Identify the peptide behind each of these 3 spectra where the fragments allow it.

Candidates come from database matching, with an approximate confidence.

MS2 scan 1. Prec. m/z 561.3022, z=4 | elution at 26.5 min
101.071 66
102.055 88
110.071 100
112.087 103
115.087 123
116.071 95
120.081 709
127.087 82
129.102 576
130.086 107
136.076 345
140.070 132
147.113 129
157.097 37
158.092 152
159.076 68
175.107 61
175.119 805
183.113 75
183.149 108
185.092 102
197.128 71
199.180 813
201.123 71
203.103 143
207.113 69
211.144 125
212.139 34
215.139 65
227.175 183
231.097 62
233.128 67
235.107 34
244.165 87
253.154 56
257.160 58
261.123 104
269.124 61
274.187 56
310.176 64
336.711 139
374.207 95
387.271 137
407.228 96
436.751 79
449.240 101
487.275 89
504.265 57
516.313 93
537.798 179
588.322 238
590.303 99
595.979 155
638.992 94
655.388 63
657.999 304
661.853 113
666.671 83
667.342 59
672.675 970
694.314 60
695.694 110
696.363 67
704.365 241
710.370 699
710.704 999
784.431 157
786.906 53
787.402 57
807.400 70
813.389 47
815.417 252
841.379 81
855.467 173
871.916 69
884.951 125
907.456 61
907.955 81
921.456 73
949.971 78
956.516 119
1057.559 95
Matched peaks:
710.704 → y18+++ M+1
672.675 → y17+++
199.180 → a2
175.119 → y1
120.081 → Imm-F
710.370 → y18+++
136.076 → Imm-Y
815.417 → y14++
588.322 → y10++
227.175 → b2
537.798 → y9++
855.467 → y7-NH3
784.431 → y6-NH3
595.979 → y15+++
158.092 → y1-NH3
203.103 → internal-TT
336.711 → y5++
387.271 → y3
884.951 → y15-NH3++
956.516 → y8-NH3
661.853 → y11++
112.087 → Imm-R-NH3
185.092 → internal-TT-H2O
1057.559 → y9-NH3
638.992 → y16+++
516.313 → y4
487.275 → y8++
102.055 → Imm-E
436.751 → y7++
197.128 → internal-LT-H2O
207.113 → internal-SF-CO
696.363 → y12-H2O++
215.139 → internal-LT
655.388 → y5-NH3
231.097 → internal-TE
175.107 → internal-TT-CO
257.160 → y2-NH3
787.402 → y13++ M+1
274.187 → y2
786.906 → y13++
235.107 → internal-SF
Possible sequences:
* ILTERGYSFTTTAEREIVR (0.99)
Theoretical neutral mass: 2241.1753 Da | Share of listed intensity explained: 68% | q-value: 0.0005 | Observed mass: 2241.180 Da

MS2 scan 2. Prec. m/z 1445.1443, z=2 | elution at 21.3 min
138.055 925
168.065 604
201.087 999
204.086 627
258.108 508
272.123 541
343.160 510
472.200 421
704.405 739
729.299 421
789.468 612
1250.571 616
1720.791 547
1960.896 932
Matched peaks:
201.087 → b2
1960.896 → y22
1250.571 → y14
272.123 → b3
343.160 → b4
258.108 → internal-AEG
729.299 → b8
472.200 → b5
Possible sequences:
* EAAAEGEAAEPGSPTAAEGEAASAASSTSSPK (0.60)
Observed mass: 2888.274 Da

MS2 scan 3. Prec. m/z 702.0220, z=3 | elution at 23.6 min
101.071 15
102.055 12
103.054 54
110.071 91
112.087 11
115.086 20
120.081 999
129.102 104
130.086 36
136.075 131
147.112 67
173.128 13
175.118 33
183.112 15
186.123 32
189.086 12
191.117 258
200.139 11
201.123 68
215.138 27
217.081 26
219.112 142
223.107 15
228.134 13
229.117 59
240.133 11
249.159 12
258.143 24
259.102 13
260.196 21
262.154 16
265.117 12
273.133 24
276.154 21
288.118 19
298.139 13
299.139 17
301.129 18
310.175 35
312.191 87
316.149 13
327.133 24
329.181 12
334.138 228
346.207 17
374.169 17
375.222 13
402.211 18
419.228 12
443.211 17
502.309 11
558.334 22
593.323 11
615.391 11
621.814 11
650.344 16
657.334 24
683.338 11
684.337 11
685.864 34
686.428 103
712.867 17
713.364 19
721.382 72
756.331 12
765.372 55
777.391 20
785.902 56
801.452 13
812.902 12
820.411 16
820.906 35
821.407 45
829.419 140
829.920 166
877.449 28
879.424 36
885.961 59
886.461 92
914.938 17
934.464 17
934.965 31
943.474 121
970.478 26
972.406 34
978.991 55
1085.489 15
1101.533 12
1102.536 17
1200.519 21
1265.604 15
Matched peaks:
120.081 → Imm-F
191.117 → a2
334.138 → b3
829.920 → y15++ M+1
219.112 → b2
829.419 → y15++
943.474 → y17++
129.102 → y1-H2O
686.428 → y6
886.461 → y16++ M+1
721.382 → y13++
201.123 → y2-NH3
147.112 → y1
885.961 → y16++
229.117 → internal-DL
785.902 → y14++
978.991 → y18++
821.407 → y15-NH3++ M+1
130.086 → y1-NH3
820.906 → y15-NH3++
685.864 → y12++
934.965 → y17-H2O++ M+1
877.449 → y16-NH3++
217.081 → internal-SE
777.391 → y14-NH3++
713.364 → y13-NH3++ M+1
288.118 → internal-SEA
934.464 → y17-H2O++
346.207 → y3
712.867 → y13-NH3++
820.411 → y15-H2O++
650.344 → y11++
101.071 → Imm-Q
298.139 → internal-DLS-H2O
801.452 → y7
316.149 → internal-DLS
329.181 → y3-NH3
102.055 → Imm-E
189.086 → internal-SE-CO
502.309 → y4
112.087 → Imm-R-NH3
593.323 → y10++
615.391 → y5
200.139 → y2-H2O
Possible sequences:
* FADLSEAANRNNDALRQAK (0.99)
Theoretical neutral mass: 2103.0457 Da | Share of listed intensity explained: 73% | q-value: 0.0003 | Observed mass: 2103.044 Da

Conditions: Sample: Equus caballus. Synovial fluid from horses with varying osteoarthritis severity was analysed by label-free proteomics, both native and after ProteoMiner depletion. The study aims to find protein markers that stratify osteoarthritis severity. The protease here was trypsin. MS/MS acquired on Q Exactive.